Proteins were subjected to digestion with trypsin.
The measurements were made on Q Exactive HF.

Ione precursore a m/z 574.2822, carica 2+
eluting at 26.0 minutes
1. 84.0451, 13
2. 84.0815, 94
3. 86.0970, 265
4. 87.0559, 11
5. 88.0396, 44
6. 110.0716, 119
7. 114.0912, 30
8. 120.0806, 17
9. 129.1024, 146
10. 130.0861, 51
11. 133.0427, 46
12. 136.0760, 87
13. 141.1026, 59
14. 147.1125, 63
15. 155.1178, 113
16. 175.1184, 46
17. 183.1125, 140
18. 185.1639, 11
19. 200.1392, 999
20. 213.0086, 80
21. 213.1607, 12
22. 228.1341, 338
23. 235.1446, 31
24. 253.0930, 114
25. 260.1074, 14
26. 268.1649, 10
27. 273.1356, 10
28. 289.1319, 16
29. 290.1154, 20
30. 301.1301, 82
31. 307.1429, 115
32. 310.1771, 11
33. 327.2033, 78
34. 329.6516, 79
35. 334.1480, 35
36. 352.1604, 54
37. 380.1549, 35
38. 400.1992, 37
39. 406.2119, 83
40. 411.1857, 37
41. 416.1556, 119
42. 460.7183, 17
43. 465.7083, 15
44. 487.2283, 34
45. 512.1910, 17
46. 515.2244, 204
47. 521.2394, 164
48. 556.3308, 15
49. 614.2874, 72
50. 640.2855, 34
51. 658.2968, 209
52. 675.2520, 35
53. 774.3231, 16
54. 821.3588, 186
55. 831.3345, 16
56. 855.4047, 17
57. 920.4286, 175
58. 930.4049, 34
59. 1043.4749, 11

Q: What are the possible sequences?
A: NIVYHDVC[+57.0215]K (0.99)

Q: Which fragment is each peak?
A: 147.11: y1 +K; 307.14: y2 +C[+57.0215]; 406.21: y3 +V; 521.24: y4 +D; 658.30: y5 +H; 329.65: y5^2; 821.36: y6 +Y; 411.19: y6^2; 920.43: y7 +V; 460.72: y7^2; 228.13: b2 +NI; 327.20: b3 +V; 129.10: y1-H2O; 130.09: y1-NH3; 289.13: y2-H2O; 290.12: y2-NH3; 640.29: y5-H2O; 310.18: b3-NH3; 87.06: a1; 200.14: a2; 185.16: internal IV-CO; 213.16: internal IV; 253.09: internal HD; 260.11: internal VC[+57.0215]; 273.14: internal YH-CO; 301.13: internal YH; 352.16: internal HDV; 400.20: internal VYH; 416.16: internal YHD; 512.19: internal HDVC[+57.0215]; 515.22: internal VYHD; 84.08: immonium K-NH3; 86.10: immonium L/I; 88.04: immonium D; 110.07: immonium H; 133.04: immonium C(cam); 136.08: immonium Y

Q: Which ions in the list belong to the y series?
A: y1, y2, y3, y4, y5, y6 and y7.

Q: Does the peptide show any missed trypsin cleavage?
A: Missed cleavages: none.

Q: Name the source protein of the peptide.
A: Glyoxylate reductase/hydroxypyruvate reductase (DPMN_168429, A0A9D4IZM8), residues 177 to 185.